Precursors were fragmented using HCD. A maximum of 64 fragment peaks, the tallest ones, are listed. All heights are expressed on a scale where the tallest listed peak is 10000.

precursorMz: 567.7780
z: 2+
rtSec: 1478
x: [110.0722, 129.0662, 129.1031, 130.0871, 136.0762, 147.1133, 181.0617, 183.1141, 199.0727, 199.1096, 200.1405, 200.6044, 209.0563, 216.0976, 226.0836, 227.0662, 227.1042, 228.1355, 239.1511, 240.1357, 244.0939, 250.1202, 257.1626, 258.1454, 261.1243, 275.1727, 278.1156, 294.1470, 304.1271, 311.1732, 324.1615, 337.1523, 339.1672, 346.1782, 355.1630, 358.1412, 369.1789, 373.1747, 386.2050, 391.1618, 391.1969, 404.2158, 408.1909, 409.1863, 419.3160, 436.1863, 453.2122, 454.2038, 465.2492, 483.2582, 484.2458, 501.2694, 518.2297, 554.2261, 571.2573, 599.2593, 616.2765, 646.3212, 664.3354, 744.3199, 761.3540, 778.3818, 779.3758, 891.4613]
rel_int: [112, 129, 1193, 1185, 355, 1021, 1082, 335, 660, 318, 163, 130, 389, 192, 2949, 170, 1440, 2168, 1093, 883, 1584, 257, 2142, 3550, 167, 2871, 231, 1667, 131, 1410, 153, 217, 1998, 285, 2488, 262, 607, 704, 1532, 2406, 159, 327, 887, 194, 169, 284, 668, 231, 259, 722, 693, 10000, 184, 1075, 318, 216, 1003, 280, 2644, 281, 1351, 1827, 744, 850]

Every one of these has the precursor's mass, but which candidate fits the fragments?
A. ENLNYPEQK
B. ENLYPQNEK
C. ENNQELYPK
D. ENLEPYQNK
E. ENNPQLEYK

The answer is A. b and y ion matches: 8 for A, 4 for B, 4 for C, 4 for D and 4 for E.

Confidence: secure, 99%
Fragment assignments: 147.11 = y1 +K; 275.17 = y2 +Q; 404.22 = y3 +E; 501.27 = y4 +P; 664.34 = y5 +Y; 778.38 = y6 +N; 891.46 = y7 +L; 244.09 = b2 +EN; 129.10 = y1-H2O; 130.09 = y1-NH3; 257.16 = y2-H2O; 258.15 = y2-NH3; 386.21 = y3-H2O; 483.26 = y4-H2O; 484.25 = y4-NH3; 646.32 = y5-H2O; 761.35 = y6-NH3; 226.08 = b2-H2O; 227.07 = b2-NH3; 339.17 = b3-H2O; 453.21 = b4-H2O; 616.28 = b5-H2O; 216.10 = a2; 199.11 = internal-PE-CO; 200.14 = internal-NL-CO; 227.10 = internal-PE; 228.14 = internal-NL; 250.12 = internal-NY-CO; 261.12 = internal-YP; 278.12 = internal-NY; 337.15 = internal-PEQ-H2O; 355.16 = internal-PEQ; 391.20 = internal-LNY; 518.23 = internal-YPEQ; 136.08 = Imm-Y